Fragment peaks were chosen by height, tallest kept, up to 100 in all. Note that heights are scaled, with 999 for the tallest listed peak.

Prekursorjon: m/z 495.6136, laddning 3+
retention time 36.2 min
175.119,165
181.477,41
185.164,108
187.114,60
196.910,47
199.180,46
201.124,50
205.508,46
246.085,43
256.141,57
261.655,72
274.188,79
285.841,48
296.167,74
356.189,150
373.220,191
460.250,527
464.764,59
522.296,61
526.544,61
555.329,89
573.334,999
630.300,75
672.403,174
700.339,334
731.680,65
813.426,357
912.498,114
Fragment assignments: 175.12 [y(1)] | 373.22 [y(3)] | 187.11 [y(3)++] | 460.25 [y(4)] | 573.33 [y(5)] | 672.40 [y(6)] | 700.34 [b(6)] | 813.43 [b(7)] | 912.50 [b(8)] | 356.19 [y(3)-NH3] | 555.33 [y(5)-H2O] | 522.30 [b(5)-H2O] | 261.66 [b(5)-H2O++] | 201.12 [internal LS]
Proposed sequence: KVNPTC[Carbamidomethyl]LVLSPTR, probability 0.99
Modified residues: carbamidomethylation on C6; Molecular formula: C64H113N19O19S; Calculated monoisotopic mass: 1483.8181 Da; Error: +0.6 ppm; Intensity explained: 80%; Bond coverage: 6 of 12; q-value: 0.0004; Observed mass: 1483.819 Da

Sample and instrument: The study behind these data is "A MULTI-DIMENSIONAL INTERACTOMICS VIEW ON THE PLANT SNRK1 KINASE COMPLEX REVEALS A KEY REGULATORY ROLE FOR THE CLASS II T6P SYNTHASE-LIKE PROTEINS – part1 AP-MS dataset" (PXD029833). The analysed material came from Arabidopsis thaliana. Proteins were subjected to digestion with trypsin.